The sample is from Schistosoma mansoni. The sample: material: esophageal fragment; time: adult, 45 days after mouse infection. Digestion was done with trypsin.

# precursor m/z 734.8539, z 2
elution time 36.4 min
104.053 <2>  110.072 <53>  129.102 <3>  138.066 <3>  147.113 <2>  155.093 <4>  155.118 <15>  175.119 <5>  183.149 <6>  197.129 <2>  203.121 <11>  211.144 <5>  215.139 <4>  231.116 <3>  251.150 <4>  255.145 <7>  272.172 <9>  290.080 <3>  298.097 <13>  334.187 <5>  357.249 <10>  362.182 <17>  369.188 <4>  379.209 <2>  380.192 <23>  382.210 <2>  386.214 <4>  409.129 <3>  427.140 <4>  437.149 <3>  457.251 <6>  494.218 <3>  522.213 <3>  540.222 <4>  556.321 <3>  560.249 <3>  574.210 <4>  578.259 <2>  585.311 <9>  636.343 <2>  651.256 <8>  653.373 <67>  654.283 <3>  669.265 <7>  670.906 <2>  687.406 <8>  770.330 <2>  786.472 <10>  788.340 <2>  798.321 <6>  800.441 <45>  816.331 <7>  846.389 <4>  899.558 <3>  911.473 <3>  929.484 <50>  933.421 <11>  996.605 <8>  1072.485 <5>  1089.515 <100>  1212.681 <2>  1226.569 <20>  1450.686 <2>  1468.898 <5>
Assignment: ELHC[+57.0215]EFPVANPR 99%
Calculated mass: 1467.6929 Da | Mass error: +0.2 ppm | Matched intensity: 77% | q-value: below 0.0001 | Precursor neutral mass: 1467.693 Da | Order not shown by the fragments: E1-L2
Assigned peaks: 1089.52 -> y9; 653.37 -> y6; 110.07 -> imm H; 929.48 -> y8; 800.44 -> y7; 380.19 -> b3; 1226.57 -> y10; 362.18 -> b3-H2O; 298.10 -> int HC[+57.0215]; 272.17 -> y2; 651.26 -> b5-H2O; 255.15 -> y2-NH3; 669.27 -> b5; 816.33 -> b6; 798.32 -> b6-H2O; 457.25 -> y4; 175.12 -> y1; 1072.49 -> y9-NH3; 540.22 -> b4; 251.15 -> int LH; 369.19 -> y3-NH3; 386.21 -> y3; 427.14 -> int HC[+57.0215]E; 215.14 -> a2; 574.21 -> int HC[+57.0215]EF; 290.08 -> int C[+57.0215]E; 911.47 -> y8-H2O; 522.21 -> b4-H2O; 556.32 -> y5; 409.13 -> int HC[+57.0215]E-H2O; 437.15 -> int C[+57.0215]EF; 197.13 -> int PV; 788.34 -> a6; 382.21 -> int PVAN; 636.34 -> y6-NH3